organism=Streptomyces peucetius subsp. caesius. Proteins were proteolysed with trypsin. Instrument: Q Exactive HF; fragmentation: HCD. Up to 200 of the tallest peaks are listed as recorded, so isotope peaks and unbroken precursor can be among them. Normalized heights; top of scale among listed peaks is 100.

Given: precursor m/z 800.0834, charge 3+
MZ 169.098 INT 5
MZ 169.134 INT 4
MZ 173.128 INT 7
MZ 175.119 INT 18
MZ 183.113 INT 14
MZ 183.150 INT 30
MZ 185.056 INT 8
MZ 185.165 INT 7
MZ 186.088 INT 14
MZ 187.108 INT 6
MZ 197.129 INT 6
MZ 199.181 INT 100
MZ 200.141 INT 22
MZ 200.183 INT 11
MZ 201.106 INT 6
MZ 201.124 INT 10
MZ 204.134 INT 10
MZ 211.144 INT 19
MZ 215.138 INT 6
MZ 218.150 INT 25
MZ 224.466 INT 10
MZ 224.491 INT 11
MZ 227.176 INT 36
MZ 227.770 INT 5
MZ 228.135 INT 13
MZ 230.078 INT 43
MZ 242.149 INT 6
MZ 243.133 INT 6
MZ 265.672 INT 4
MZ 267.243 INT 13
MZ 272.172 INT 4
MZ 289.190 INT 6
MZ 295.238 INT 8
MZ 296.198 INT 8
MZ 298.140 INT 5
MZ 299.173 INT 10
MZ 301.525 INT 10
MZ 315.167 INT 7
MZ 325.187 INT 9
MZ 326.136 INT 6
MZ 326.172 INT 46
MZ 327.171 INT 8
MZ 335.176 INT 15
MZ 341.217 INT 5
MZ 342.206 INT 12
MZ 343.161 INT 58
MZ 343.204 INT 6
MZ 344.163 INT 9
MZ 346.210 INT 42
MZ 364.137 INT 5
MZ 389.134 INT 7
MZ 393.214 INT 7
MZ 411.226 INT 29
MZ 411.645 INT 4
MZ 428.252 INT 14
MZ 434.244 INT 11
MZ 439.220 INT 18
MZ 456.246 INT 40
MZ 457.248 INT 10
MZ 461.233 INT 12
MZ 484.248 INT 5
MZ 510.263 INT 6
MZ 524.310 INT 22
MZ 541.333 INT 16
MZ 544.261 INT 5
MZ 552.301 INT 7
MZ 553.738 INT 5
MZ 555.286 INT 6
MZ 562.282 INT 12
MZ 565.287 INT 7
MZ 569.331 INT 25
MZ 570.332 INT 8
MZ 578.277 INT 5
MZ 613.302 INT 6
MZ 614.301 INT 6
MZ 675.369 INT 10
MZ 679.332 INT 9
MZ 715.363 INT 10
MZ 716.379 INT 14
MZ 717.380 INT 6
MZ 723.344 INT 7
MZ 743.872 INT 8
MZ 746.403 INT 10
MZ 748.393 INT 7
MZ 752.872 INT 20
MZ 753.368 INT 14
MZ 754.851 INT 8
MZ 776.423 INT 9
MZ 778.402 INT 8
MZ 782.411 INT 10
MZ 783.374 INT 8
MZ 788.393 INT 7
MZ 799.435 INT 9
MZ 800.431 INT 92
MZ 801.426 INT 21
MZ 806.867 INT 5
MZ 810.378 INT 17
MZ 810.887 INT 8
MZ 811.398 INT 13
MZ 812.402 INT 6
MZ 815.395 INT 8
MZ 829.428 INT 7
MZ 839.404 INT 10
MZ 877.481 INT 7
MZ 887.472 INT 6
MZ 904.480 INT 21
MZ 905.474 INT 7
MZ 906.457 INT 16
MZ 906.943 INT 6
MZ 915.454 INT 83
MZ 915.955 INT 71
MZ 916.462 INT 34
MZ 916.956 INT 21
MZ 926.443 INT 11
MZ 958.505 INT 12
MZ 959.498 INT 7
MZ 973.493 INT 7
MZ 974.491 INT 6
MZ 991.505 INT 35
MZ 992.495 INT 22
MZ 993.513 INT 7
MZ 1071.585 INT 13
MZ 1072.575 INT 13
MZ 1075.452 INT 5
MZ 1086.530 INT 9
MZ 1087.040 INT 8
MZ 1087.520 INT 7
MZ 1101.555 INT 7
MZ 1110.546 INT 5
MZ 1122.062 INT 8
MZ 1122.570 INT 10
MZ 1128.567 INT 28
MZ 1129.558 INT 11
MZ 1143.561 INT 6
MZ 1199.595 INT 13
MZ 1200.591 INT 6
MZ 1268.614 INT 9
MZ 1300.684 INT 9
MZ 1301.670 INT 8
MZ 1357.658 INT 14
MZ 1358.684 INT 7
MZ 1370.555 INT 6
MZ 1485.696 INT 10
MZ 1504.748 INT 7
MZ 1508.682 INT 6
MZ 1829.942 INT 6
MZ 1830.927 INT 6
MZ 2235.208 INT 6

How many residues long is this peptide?
A total of 24 residues.

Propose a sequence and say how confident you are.
LIDNLPLDFGTAHSGTALTDGAAK
ID confidence: very high, 99%

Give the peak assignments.
183.150 int(LP-CO); 197.129 int(LT-H2O); 199.181 a2; 200.141 y2-H2O; 200.183 a2 M+1; 201.124 y2-NH3; 211.144 int(LP); 215.138 int(LT); 218.150 y2; 227.176 b2; 228.135 int(NL); 230.078 int(DN); 289.190 y3; 325.187 int(NLP); 326.172 int(PLD); 342.206 b3; 343.161 int(IDN); 344.163 int(IDN) M+1; 346.210 y4; 428.252 a4; 439.220 b4-NH3; 456.246 b4; 457.248 b4 M+1; 461.233 y5; 541.333 a5; 552.301 b5-NH3; 562.282 y6; 569.331 b5; 570.332 b5 M+1; 675.369 y7; 679.332 y15^2; 743.872 y16-H2O^2; 746.403 y8; 752.872 y16^2; 753.368 y16^2 M+1; 810.378 y17^2; 810.887 y17^2 M+1; 829.428 y9-H2O; 877.481 b8-NH3; 904.480 y10; 906.457 y19-H2O^2; 906.943 y19-NH3^2; 915.454 y19^2; 915.955 y19^2 M+1; 916.462 y19^2 M+2; 916.956 y19^2 M+3; 973.493 y11-H2O; 974.491 y11-H2O M+1; 991.505 y11; 1086.530 y22^2; 1087.040 y22^2 M+1; 1110.546 y12-H2O; 1128.567 y12; 1199.595 y13; 1200.591 y13 M+1; 1357.658 y15; 1504.748 y16

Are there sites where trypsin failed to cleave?
No.

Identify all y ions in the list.
y2, y3, y4, y5, y6, y7, y8, y10, y11, y12, y13, y15, y16, y17, y19 and y22.

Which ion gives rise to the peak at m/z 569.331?
m/z 569.331 is assigned as b5, that is, the first 5 residues (LIDNL), charge 1+.

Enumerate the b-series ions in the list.
b2, b3, b4 and b5.